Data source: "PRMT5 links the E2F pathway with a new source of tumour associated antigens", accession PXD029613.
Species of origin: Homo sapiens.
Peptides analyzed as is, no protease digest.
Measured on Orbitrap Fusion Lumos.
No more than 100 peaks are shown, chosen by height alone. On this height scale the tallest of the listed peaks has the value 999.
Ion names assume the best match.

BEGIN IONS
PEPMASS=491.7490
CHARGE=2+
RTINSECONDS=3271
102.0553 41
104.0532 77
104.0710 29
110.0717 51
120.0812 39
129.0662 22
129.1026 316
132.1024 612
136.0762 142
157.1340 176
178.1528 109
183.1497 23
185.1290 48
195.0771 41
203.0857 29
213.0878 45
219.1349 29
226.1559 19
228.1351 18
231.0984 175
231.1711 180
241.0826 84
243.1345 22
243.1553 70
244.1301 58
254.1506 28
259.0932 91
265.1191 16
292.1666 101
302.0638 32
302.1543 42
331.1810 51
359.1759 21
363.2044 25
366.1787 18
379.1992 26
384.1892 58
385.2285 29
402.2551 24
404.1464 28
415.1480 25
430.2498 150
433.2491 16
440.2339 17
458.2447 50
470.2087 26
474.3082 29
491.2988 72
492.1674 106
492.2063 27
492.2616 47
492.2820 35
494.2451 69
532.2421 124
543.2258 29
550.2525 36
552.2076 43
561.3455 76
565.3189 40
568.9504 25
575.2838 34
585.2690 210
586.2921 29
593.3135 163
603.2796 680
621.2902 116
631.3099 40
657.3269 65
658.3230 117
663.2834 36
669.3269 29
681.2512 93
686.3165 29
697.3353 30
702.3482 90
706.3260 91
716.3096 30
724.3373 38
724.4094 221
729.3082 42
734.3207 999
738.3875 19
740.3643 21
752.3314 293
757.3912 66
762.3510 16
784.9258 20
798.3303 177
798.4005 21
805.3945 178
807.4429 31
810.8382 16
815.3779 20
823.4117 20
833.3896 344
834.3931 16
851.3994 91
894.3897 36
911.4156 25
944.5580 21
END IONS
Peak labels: 132.1024 y1; 231.1711 y2; 433.2491 y4; 561.3455 y5; 724.4094 y6; 259.0932 b2; 550.2525 b4; 621.2902 b5; 752.3314 b6; 851.3994 b7; 241.0826 b2-H2O; 404.1464 b3-H2O; 532.2421 b4-H2O; 603.2796 b5-H2O; 734.3207 b6-H2O; 833.3896 b7-H2O; 102.0553 a1; 231.0984 a2; 724.3373 a6; 203.0857 internal AM; 292.1666 internal YK; 302.1543 internal AMV; 331.1810 internal KAM; 363.2044 internal YKA; 430.2498 internal KAMV; 494.2451 internal YKAM; 104.0532 immonium M; 136.0762 immonium Y; 834.3931 b7-H2O isotope
Possible peptides: {"EEYKAMVL": "99%"}
Modifications: none; Mass error: -0.7 ppm; Backbone bonds with an ion: 6 of 7; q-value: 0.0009